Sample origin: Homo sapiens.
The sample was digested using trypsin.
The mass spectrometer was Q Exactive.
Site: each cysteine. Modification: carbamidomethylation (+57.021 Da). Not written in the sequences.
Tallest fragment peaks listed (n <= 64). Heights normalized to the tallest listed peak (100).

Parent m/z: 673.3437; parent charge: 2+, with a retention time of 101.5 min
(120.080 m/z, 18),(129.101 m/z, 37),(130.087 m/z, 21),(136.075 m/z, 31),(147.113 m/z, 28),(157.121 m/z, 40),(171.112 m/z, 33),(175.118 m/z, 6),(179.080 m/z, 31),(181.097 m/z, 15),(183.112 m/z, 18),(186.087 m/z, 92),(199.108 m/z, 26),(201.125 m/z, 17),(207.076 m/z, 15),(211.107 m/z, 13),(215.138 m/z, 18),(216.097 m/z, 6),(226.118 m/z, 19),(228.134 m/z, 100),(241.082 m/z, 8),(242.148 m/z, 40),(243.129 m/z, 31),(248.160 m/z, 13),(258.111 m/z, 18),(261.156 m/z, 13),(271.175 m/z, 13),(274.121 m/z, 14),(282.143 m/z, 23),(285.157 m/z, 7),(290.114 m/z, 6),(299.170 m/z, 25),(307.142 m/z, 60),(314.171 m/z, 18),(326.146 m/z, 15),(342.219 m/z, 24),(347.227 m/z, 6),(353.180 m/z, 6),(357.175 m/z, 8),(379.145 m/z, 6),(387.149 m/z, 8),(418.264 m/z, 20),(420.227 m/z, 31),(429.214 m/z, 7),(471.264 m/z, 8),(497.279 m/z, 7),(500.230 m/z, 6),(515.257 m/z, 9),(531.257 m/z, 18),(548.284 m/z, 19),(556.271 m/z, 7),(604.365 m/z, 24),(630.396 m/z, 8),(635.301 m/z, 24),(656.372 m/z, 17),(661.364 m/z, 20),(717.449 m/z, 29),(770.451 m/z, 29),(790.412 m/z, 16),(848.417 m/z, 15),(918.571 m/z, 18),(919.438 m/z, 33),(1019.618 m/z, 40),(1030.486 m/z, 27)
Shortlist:
#1 [Carbamyl]-AALQEELQLCK (prob. 85%)
Theoretical neutral mass: 1344.6708 Da
Backbone bonds with an ion: 8 of 10
Protein's organism: Homo sapiens
Stretches of unproven order: A1-A2, Q4-E5
Interpreted peaks: {"129.10": "y1-H2O", "130.09": "y1-NH3", "147.11": "y1", "186.09": "b2", "271.18": "a3", "290.11": "y2-NH3", "299.17": "b3", "307.14": "y2", "387.15": "internal-QEE", "420.23": "y3", "500.23": "internal-LQEE", "515.26": "y8-H2O 2+", "531.26": "y4-NH3", "548.28": "y4", "556.27": "b5", "661.36": "y5", "790.41": "y6", "1030.49": "y8-NH3"}